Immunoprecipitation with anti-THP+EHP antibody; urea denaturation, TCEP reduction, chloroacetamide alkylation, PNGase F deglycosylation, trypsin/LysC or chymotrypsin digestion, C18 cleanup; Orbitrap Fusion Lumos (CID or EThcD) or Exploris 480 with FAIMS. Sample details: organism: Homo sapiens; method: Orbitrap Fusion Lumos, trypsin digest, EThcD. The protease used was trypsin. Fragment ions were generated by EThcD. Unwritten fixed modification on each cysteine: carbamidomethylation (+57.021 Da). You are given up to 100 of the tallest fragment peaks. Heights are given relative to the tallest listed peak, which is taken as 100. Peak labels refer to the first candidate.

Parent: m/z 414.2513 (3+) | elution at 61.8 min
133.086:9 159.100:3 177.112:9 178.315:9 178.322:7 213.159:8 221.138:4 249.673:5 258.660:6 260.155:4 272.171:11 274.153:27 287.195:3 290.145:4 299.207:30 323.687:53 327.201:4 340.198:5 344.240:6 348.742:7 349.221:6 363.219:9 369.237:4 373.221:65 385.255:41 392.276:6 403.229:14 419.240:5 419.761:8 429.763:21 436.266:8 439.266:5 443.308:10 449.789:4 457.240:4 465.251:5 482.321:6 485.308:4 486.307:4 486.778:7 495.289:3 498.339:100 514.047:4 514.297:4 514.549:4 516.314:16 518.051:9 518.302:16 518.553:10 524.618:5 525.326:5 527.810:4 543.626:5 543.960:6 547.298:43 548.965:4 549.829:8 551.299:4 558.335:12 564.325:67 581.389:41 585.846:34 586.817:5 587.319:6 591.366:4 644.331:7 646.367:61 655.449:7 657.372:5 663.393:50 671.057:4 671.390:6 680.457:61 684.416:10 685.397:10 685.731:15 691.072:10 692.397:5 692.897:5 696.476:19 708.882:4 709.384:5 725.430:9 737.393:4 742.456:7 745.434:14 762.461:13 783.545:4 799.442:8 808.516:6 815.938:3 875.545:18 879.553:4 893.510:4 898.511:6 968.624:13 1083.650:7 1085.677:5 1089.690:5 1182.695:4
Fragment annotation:
159.100	z1
258.660	y4 2+
290.145	y2
344.240	c3
363.219	b7 2+
403.229	y3
419.761	b8 2+
443.308	c4
516.314	y4
527.810	z9 2+
558.335	c5
564.325	y10 2+
684.416	z6
725.430	b7
742.456	c7
799.442	z7
898.511	z8
968.624	c9
1083.650	c10
Interpretation: IGRVDAILIDR - confident, 99%
Calculated mass: 1239.7299 Da
Bonds covered: 9 of 10
Order not shown by the fragments: A6-I7
Likely also present: HIPAQVVLIPR (3+), giving y2 272.171, y3 385.255, b4 419.240, y4 498.339, b5 547.298, b6 646.367, y6 696.476, b7 745.434